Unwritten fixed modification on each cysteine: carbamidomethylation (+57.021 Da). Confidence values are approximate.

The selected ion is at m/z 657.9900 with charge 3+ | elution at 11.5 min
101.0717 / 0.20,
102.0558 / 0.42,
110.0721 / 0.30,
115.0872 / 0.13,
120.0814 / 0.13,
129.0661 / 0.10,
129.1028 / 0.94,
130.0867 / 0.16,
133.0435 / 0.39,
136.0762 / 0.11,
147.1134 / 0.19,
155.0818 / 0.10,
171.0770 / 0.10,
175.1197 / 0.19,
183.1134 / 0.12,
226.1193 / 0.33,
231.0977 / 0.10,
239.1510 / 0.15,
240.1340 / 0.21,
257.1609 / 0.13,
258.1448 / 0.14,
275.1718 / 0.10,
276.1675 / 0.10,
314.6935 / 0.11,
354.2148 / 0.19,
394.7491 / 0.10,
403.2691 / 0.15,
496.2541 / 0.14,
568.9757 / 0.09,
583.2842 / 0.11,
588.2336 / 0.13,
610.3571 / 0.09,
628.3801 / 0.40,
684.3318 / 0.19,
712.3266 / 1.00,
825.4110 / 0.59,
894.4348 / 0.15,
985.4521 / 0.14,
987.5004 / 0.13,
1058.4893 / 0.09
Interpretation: (-17.03)-QVERSEICTEEPQKQK (0.90)
Formula: C81H134N24O31S
Theoretical neutral mass: 1970.9368 Da
Error: +5.8 ppm
Share of listed intensity explained: 74%
Bond coverage: 9 of 15
Protein match: Biorientation of chromosomes in cell division protein 1-like 1 (BOD1L1, Q8NFC6)
Annotated peaks: 101.0717 [imm Q], 102.0558 [imm E], 129.1028 [y1-H2O], 130.0867 [y1-NH3], 133.0435 [imm C(cam)], 147.1134 [y1], 183.1134 [a2], 226.1193 [internal PQ], 231.0977 [internal TE], 257.1609 [y2-H2O], 258.1448 [y2-NH3], 275.1718 [y2], 314.6935 [y5++], 354.2148 [internal PQK], 403.2691 [y3], 496.2541 [b4], 583.2842 [b5], 628.3801 [y5], 684.3318 [a6], 712.3266 [b6], 825.4110 [b7], 985.4521 [b8], 987.5004 [y8]

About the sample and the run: Taxonomy: Homo sapiens. Recorded for this sample: material: peripheral blood mononuclear cells; treatment: untreated control; extract: nuclear proteins; method: Q Exactive LC-MS/MS. The proteins underwent trypsin digestion. Dissociation method: HCD.